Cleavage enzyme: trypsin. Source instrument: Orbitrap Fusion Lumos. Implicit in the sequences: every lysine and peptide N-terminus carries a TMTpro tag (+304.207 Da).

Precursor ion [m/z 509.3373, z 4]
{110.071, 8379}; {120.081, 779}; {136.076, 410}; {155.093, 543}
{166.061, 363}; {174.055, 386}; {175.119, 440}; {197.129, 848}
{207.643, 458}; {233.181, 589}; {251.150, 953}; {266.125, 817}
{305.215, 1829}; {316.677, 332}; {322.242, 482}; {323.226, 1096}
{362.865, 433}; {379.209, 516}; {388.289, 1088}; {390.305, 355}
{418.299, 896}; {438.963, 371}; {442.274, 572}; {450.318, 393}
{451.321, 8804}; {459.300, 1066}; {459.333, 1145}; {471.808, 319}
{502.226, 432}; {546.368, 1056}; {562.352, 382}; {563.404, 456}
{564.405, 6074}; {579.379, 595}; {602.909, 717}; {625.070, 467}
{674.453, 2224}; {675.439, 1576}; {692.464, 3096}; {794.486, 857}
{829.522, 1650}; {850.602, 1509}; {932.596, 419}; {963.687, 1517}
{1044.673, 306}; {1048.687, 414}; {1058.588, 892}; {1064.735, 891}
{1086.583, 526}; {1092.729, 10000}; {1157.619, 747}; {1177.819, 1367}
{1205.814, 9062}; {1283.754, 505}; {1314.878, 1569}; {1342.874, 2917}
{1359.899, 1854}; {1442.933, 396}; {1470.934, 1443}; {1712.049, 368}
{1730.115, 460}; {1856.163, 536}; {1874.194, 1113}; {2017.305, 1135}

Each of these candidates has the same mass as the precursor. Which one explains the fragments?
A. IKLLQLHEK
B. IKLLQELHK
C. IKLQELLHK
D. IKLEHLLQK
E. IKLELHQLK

Candidate E, IKLELHQLK.

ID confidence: 99%
Fragment ions:
| m/z | ion |
|---|---|
| 110.071 | H immonium |
| 251.150 | int LH |
| 266.125 | int HQ |
| 305.215 | whole tag |
| 379.209 | int LHQ |
| 390.305 | a1 |
| 418.299 | b1 |
| 451.321 | y1 |
| 471.808 | y5 2+ |
| 564.405 | y2 |
| 674.453 | y3-H2O |
| 675.439 | y3-NH3 |
| 692.464 | y3 |
| 829.522 | y4 |
| 850.602 | b2 |
| 963.687 | b3 |
| 1064.735 | a4 |
| 1092.729 | b4 |
| 1177.819 | a5 |
| 1205.814 | b5 |
| 1314.878 | a6 |
| 1342.874 | b6 |
| 1442.933 | a7 |
| 1470.934 | b7 |